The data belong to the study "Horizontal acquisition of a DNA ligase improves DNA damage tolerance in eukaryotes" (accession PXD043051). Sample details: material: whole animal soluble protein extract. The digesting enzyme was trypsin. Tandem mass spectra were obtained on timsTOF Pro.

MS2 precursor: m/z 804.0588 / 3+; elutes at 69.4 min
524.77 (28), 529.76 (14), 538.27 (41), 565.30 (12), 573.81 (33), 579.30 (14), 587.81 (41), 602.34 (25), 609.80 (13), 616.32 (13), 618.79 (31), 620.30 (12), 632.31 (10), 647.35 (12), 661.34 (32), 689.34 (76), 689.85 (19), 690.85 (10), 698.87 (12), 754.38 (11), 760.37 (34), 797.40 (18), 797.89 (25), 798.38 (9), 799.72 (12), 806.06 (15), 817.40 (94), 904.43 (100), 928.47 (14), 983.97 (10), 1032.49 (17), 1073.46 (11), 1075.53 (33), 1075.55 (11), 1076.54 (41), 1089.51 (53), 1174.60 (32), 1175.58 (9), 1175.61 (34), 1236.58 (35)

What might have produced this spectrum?
GQLFRPDNFVFGQSGAGNNWAK - 99%

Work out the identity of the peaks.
{"632.31": "y5", "689.34": "y6", "760.37": "y7", "817.40": "y8", "904.43": "y9", "1032.49": "y10", "1089.51": "y11", "1236.58": "y12", "618.79": "y12++", "602.34": "b5", "928.47": "b8", "1075.53": "b9", "538.27": "b9++", "1174.60": "b10", "587.81": "b10++", "661.34": "b11++", "689.85": "b12++", "797.40": "b14++", "609.80": "y12-H2O++", "529.76": "b9-NH3++", "579.30": "b10-NH3++", "798.38": "parent-NH3+++", "797.89": "b14++ M+1", "1076.54": "b9 M+1", "1175.61": "b10 M+1"}

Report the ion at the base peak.
Ion y9 is the peak at m/z 904.43: the last 9 residues (SGAGNNWAK), charge 1+.

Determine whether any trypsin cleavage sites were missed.
None.